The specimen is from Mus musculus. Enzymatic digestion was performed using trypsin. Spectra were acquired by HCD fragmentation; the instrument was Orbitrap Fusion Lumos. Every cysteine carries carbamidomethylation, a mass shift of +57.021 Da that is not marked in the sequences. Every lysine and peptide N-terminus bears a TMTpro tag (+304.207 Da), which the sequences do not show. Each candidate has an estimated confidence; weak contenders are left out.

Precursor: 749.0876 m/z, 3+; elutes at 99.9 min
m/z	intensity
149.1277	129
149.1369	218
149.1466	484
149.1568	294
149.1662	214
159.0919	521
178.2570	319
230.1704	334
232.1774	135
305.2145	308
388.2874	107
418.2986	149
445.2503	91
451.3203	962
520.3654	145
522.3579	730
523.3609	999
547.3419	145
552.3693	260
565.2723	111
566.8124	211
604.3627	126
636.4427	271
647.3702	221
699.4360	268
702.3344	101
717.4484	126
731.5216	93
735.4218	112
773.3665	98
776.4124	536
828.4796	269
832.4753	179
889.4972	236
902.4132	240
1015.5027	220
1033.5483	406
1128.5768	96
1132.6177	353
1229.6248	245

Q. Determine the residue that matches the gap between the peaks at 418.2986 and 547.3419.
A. With a residue mass of 129.0426, glutamate (E) matches the gap of 129.0433.

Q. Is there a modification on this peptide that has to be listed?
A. No, there is none to report.

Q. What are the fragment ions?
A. 451.3203 = y1 +K, 552.3693 = y2 +T, 699.4360 = y3 +F, 828.4796 = y4 +E, 418.2986 = b1 +I, 547.3419 = b2 +E, 604.3627 = b3 +G, 717.4484 = b4 +L, 832.4753 = b5 +D, 1033.5483 = b7 +SN, 1132.6177 = b8 +V, 159.0919 = imm(W), 305.2145 = tag ion

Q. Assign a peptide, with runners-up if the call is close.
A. IEGLDSNVWVEFTK [99%]
Looks chimeric with: DLNELQTLIEAHFENR (3+, m/z 749.39): 565.2723 = y4, 647.3702 = b3, 702.3344 = y5, 773.3665 = y6, 776.4124 = b4, 889.4972 = b5, 902.4132 = y7, 1015.5027 = y8, 1128.5768 = y9, 1229.6248 = y10